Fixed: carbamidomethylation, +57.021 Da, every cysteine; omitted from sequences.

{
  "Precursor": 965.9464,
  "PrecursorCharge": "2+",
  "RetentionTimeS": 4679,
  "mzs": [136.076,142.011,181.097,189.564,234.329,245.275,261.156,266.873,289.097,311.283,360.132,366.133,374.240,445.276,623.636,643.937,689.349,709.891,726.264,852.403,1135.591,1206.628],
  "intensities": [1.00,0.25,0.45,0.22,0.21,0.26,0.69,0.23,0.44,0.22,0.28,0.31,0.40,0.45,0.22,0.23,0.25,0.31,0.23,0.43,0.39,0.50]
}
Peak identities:
261.156 → y2+
374.240 → y3+
445.276 → y4+
689.349 → y6+
852.403 → y7+
1135.591 → y9+
1206.628 → y10+
366.133 → b3+
289.097 → internal CQ
360.132 → internal CQA
136.076 → imm(Y)
Candidate peptides:
- SDYCQAAK[+42.0106]LYDEALNK [99%]
Bond coverage: 8 of 15
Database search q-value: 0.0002
Protein match: DNA-dependent protein kinase catalytic subunit (Prkdc, P97313)
Organism: Mus musculus
Measured neutral mass: 1929.878 Da

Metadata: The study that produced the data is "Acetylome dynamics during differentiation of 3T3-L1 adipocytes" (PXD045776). The sample originates from Mus musculus. Conditions of this sample: strain: 3T3-L1; material: differentiating adipocyte cells; extract: acetyl-lysine peptide immunoaffinity enrichment. The enzyme used for digestion was trypsin. Acquired on Q Exactive HF.